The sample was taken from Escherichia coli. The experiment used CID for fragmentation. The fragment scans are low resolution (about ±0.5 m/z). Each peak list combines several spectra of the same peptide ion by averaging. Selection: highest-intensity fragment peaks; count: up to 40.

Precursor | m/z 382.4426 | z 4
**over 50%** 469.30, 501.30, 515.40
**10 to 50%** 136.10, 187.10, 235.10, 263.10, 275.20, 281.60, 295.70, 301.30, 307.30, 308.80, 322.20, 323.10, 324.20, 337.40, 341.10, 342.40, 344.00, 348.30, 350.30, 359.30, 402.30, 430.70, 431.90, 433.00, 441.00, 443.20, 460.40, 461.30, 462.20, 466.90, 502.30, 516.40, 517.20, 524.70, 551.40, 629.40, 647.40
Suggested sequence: E[-18.0106]VHIEGYTPEDKK (0.99)
Theoretical neutral mass: 1525.7413 Da
Intensity explained: 27%
Protein match: Probable Fe(2+)-trafficking protein (yggX, P0A8P3)
Residues: 79-91
Taxon: Escherichia coli
Peak identities: y2 = 275.20, y6(2+) = 359.30, y7(2+) = 441.00, y8(2+) = 469.30, b3 = 348.30, b5(2+) = 295.70, b6 = 647.40, b4-H2O = 443.20, imm. Y = 136.10